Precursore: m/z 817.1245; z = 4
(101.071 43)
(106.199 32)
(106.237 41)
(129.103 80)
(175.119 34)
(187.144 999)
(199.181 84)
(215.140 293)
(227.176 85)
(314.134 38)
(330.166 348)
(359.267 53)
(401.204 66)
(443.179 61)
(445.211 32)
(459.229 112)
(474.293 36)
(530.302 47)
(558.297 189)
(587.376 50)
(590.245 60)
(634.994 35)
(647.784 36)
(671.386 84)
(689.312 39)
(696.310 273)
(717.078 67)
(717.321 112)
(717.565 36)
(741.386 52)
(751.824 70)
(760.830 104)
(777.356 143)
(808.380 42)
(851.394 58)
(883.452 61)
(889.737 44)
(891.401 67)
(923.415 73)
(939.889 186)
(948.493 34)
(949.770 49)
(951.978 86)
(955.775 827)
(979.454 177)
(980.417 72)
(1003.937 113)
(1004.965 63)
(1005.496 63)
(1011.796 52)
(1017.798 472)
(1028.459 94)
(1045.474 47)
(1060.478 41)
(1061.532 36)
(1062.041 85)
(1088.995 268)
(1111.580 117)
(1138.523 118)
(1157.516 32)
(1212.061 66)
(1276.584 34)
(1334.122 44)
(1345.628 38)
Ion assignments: 175.12 y1 +R, 777.36 y6, 891.40 y7 +N, 1028.46 y8 +H, 647.78 y10²⁺ +HE, 696.31 y11²⁺ +P, 760.83 y12²⁺ +E, 939.89 y16²⁺, 1003.94 y17²⁺ +K, 1060.48 y18²⁺ +L, 1089.00 y19²⁺ +G, 1138.52 y20²⁺ +V, 1212.06 y21²⁺ +F, 808.38 y21³⁺, 1276.58 y22²⁺ +E, 851.39 y22³⁺, 889.74 y23³⁺ +D, 923.42 y24³⁺ +T, 955.78 y25³⁺ +P, 979.45 y26³⁺ +A, 1017.80 y27³⁺ +D, 215.14 b2 +TL, 330.17 b3 +D, 401.20 b4 +A, 751.82 y12-H2O²⁺, 187.14 a2, 314.13 internal-PTD, 443.18 internal-PTDE, 590.25 internal-PTDEF, 689.31 internal-PTDEFV
Best hit: TLDAPTDEFVGLKGGEDEPHEHNPMMGWR
Probability correct: 0.99
Other contenders: n/a
PTMs: none
Formula: C141H209N39O47S2
Share of listed intensity explained: 71%
Organism: Methanococcus maripaludis
Observed mass: 3264.469 Da
Residues whose order the peaks leave open: T1-L2, G14-D17, H20-E21, P24-W28

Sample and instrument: Organisms in this study: Nitratidesulfovibrio vulgaris str. Hildenborough and Methanococcus maripaludis S2. Proteins were cut into peptides with trypsin. Spectra were acquired by HCD fragmentation; the instrument was Orbitrap Exploris 480.